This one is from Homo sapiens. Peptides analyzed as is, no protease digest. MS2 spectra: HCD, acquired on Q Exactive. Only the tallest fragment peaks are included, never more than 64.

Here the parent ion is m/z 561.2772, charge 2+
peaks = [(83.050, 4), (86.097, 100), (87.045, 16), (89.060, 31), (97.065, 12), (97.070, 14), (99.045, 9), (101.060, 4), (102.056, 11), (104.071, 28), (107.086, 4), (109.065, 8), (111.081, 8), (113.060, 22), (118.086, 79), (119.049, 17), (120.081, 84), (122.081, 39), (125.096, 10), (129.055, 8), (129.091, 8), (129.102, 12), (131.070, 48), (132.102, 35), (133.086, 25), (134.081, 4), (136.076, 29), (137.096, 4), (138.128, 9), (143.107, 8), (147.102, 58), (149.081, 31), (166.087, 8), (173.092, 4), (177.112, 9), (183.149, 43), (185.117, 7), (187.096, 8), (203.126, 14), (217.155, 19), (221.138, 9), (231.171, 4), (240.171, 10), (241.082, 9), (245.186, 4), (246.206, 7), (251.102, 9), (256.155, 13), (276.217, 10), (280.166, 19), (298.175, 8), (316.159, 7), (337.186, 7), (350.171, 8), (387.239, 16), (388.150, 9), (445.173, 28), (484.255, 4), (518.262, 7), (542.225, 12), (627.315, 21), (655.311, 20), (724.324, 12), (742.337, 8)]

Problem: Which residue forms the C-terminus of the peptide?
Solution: Valine, written V.

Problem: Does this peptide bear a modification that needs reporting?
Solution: Yes, this peptide carries cyclisation to pyroglutamate on the N-terminus.

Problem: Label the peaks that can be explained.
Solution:
118.086 → y1 +V
217.155 → y2 +V
241.082 → b2 +(pyro)-QE
388.150 → b3 +F
445.173 → b4 +G
542.225 → b5 +P
655.311 → b6 +I
742.337 → b7 +S
724.324 → b7-18
627.315 → a6
280.166 → int PIS-18
298.175 → int PIS
350.171 → int SYV
86.097 → Imm-L/I
102.056 → Imm-E
120.081 → Imm-F
136.076 → Imm-Y

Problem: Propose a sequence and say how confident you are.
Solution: (pyro)-QEFGPISYVV
Chance of being right: 0.99
Also possible: -

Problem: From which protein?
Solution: Heterogeneous nuclear ribonucleoprotein L (HNRNPL, P14866), residues 123 to 132.

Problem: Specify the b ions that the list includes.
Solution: b2, b3, b4, b5, b6 and b7.

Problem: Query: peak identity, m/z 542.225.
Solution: The ion at m/z 542.225 is b5, corresponding to the first 5 residues (QEFGP), charge 1+.

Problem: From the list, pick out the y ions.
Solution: y1 and y2.